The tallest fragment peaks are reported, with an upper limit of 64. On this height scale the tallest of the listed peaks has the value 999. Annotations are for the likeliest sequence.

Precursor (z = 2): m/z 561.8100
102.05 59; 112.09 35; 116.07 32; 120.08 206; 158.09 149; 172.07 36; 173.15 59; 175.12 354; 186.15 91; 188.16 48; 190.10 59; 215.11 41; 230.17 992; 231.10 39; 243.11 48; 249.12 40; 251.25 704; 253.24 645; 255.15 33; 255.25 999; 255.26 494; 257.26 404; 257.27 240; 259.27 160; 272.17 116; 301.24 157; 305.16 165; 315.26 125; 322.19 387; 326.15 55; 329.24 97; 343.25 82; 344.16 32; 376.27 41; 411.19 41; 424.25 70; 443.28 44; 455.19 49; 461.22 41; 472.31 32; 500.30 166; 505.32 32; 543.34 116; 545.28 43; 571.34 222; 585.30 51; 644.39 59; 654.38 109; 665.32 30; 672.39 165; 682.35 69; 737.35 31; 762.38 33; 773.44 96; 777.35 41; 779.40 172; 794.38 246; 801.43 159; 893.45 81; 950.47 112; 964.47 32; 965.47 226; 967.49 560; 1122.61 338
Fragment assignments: 175.12 [y1] | 322.19 [y2] | 737.35 [y7] | 794.38 [y8] | 329.24 [b1] | 443.28 [b3] | 500.30 [b4] | 571.34 [b5] | 672.39 [b6] | 801.43 [b7] | 158.09 [y1-NH3] | 305.16 [y2-NH3] | 777.35 [y8-NH3] | 654.38 [b6-H2O] | 301.24 [a1] | 472.31 [a4] | 543.34 [a5] | 644.39 [a6] | 773.44 [a7] | 1122.61 [precursor] | 172.07 [int. GGG] | 243.11 [int. GGGA] | 102.05 [E immonium] | 112.09 [R-NH3 immonium] | 120.08 [F immonium] | 230.17 [tag ion]
What it could be:
1) (+229.16)-VGGGATEFR, probability 99%
PTMs: a TMT 6/10/11-plex tag on the N-terminus; Calculated monoisotopic mass: 1121.6032 Da; Precursor error: +2.0 ppm; Backbone bonds with an ion: 8 of 8; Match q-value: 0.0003; Protein: Urocanate hydratase (A0A3Q2CGQ3); Residues: 421-429; Taxon: Cyprinodon variegatus

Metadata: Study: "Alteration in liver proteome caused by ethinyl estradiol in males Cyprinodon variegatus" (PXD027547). The sample was taken from Cyprinodon variegatus. Experimental condition: run type: fraction series; material: liver; sex: male; TMT mix: 5 ethinyl estradiol 100 ng/L pools and 5 solvent control (DMSO) pools; time: 7 days exposure. Enzyme: trypsin. Source instrument: LTQ Orbitrap Elite.